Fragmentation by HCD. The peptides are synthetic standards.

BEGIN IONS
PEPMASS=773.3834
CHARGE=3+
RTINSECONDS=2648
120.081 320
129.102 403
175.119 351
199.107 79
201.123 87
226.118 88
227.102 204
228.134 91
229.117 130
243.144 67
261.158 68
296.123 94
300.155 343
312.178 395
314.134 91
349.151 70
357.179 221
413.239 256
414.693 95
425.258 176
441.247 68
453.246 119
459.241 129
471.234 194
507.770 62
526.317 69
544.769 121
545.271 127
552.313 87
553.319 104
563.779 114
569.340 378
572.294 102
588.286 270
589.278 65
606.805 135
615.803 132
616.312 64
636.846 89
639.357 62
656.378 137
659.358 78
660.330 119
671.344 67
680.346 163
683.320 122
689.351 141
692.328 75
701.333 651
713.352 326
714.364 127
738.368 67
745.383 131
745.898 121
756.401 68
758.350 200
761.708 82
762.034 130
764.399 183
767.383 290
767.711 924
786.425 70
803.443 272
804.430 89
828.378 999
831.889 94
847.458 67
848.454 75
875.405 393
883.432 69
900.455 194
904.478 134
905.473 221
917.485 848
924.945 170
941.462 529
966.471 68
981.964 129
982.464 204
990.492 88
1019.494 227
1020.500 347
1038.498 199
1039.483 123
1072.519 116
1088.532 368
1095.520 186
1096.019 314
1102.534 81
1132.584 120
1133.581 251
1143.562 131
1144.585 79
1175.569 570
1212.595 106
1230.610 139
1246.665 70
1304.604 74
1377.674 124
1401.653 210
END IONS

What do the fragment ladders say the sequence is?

The neutral mass is 2317.128 Da for the 3+ precursor at m/z 773.3834.

From a start of water plus a proton (19.018), the y ions read from the C-terminal end:
y1 175.119: +156.101 = R
y2 312.178: +137.059 = H
y3 425.258: +113.080 = L/I
y4 553.319: +128.061 = Q
y5 713.352: +160.033 = C(+57.02)
y6 828.378: +115.026 = D
y7 941.462: +113.084 = L/I
y8 1088.532: +147.070 = F
y9 1175.569: +87.037 = S
y10 1304.604: +129.035 = E
y11 1401.653: +97.049 = P
Gap from the last y ion to MH+: 916.48 = an unassigned stretch

The b ladder begins at 1.007 (a proton) and is read from the N-terminus:
b2 243.144: +242.137 = a gap (could be E + L/I, or K + N, in either order)
b(n) 569.340: +326.196 = an unassigned stretch
b(n) 656.378: +87.038 = S
b(n) 803.443: +147.065 = F
b(n) 917.485: +114.042 = N
b(n) 1143.562: +226.077 = a gap (could be E + P, in either order)
b(n) 1230.610: +87.048 = S
b(n) 1377.674: +147.064 = F

Result: {242.137}{326.196}SFNPESFLDC(cam)QLHR, incomplete where a mass is shown. L stands for leucine or isoleucine, which have the same mass.

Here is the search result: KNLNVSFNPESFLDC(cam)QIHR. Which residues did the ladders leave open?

Gap 242.137 -> KN (242.138)
Gap 326.196 -> LNV (326.195)
Total: 2317.127 Da calculated, 2317.128 Da from the precursor.

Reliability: 99%
Assignments:
- 828.378: y6
- 767.711: p-17^3
- 917.485: b8
- 701.333: y11^2
- 1175.569: y9
- 941.462: y7
- 312.178: y2
- 875.405: y14^2
- 569.340: b5
- 1088.532: y8
- 175.119: y1
- 713.352: y5
- 120.081: F immonium
- 1096.019: y18^2 isotope
- 767.383: p-18^3
- 803.443: b7
- 588.286: y9^2
- 357.179: y5^2
- 1401.653: y11
- 227.102: int PE
- 982.464: y16^2 isotope
- 758.350: y12^2
- 1038.498: y17^2
- 471.234: y7^2
- 900.455: b8-17
- 1095.520: y18^2
- 425.258: y3
- 924.945: y15^2
- 680.346: b12-18^2
- 689.351: b12^2
- 1230.610: b11
- 656.378: b6
- 606.805: b11-18^2
- 615.803: b11^2
- 1143.562: b10
- 229.117: int LD
- 981.964: y16^2
- 459.241: b8^2
- 545.271: y8^2 isotope
- 1377.674: b12
- 544.769: y8^2
- 745.898: b13^2
- 453.246: b4-17
- 1072.519: b18^2
- 563.779: b10-17^2
- 1212.595: b11-18
- 553.319: y4
- 572.294: b10^2
- 414.693: y6^2
- 296.123: int PES-18
- 831.889: y13^2
- 228.134: int NL
- 314.134: int PES
- 226.118: b2-17
- 552.313: b5-17
- 201.123: int LD-28
- 199.107: int PE-28
- 692.328: y11-18^2
- 1304.604: y10
- 786.425: b7-17
- 349.151: int SFN
- 261.158: int FL
- 441.247: int NLNV
- 243.144: b2
- 507.770: b9^2